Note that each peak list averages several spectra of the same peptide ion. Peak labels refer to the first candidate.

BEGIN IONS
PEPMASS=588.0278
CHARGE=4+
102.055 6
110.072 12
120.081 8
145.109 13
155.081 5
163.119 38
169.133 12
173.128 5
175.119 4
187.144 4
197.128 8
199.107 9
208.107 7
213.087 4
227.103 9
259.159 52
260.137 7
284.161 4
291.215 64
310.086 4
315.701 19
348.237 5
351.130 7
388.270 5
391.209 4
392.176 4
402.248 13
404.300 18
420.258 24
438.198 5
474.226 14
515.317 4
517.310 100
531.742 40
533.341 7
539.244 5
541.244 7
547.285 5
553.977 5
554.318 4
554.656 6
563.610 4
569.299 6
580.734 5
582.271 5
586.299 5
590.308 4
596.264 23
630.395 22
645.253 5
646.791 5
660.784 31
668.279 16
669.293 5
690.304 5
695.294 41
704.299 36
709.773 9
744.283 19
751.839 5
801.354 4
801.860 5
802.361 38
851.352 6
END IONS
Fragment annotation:
mz,ion
102.055,Imm-E
145.109,cleaved tag
199.107,int PE-CO
227.103,int PE
259.159,y(3) 2+
260.137,b(1)
291.215,y(1)
315.701,y(4) 2+
392.176,a(2)
402.248,y(2)-H2O
420.258,y(2)
474.226,b(6)-H3PO4 2+
517.310,y(3)
531.742,b(7)-H3PO4 2+
580.734,b(7) 2+
596.264,b(8)-H3PO4 2+
630.395,y(4)
645.253,b(8) 2+
660.784,b(9)-H3PO4 2+
704.299,b(10)-H3PO4 2+
709.773,b(9) 2+
744.283,b(10)-H2O 2+
851.352,b(12)-H2O 2+
Likeliest peptide: [iTRAQ4plex]-DC[Carbamidomethyl]AK[iTRAQ4plex]S[Phospho]DDEESLTLPEK[iTRAQ4plex]
Estimated confidence: secure
Modifications: an iTRAQ 4-plex tag on the N-terminus, carbamidomethylation on C2, an iTRAQ 4-plex tag on K4, phosphorylation on S5 and an iTRAQ 4-plex tag on K16
Calculated mass: 2348.0820 Da
Intensity explained: 60%

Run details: Sample organism: Mus musculus. Fragmentation mode: HCD.